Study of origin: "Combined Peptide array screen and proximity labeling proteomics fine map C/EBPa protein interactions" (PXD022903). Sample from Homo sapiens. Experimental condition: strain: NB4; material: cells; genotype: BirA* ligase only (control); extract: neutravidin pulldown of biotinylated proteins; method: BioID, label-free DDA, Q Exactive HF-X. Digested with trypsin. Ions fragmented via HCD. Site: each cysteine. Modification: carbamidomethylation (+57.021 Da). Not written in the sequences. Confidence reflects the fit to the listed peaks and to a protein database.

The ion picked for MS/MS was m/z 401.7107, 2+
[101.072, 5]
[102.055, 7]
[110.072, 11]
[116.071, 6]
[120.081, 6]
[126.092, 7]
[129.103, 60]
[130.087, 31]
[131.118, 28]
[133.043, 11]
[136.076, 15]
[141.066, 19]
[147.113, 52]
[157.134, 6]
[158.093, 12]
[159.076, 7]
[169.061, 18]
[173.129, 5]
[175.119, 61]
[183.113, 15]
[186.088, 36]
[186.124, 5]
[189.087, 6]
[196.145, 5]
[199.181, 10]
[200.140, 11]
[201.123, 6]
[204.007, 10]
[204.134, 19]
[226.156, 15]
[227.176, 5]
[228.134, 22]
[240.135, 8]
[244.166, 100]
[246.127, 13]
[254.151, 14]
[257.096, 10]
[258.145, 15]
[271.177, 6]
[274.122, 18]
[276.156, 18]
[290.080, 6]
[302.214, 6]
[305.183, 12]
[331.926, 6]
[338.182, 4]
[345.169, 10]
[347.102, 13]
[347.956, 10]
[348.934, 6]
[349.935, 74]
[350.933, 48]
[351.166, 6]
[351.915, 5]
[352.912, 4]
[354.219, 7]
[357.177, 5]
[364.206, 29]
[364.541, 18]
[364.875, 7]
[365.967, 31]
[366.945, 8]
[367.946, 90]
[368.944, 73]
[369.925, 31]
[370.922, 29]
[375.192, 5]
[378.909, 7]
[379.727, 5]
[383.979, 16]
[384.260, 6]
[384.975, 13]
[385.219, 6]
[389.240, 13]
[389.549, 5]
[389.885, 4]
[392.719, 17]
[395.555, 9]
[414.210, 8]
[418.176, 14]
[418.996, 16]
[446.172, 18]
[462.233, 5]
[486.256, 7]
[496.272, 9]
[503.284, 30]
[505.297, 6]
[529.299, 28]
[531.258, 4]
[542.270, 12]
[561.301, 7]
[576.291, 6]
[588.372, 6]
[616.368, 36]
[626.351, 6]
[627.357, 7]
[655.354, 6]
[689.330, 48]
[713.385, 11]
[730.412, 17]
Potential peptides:
1. LCEGVPK (prob. 75%)
2. anything else (prob. 25%)
Labelled peaks: 102.055: E immonium | 129.103: y1-H2O | 130.087: y1-NH3 | 133.043: C(cam) immonium | 147.113: y1 | 226.156: y2-H2O | 244.166: y2 | 246.127: a2 | 274.122: b2 | 345.169: y6(2+) | 529.299: y5 | 689.330: y6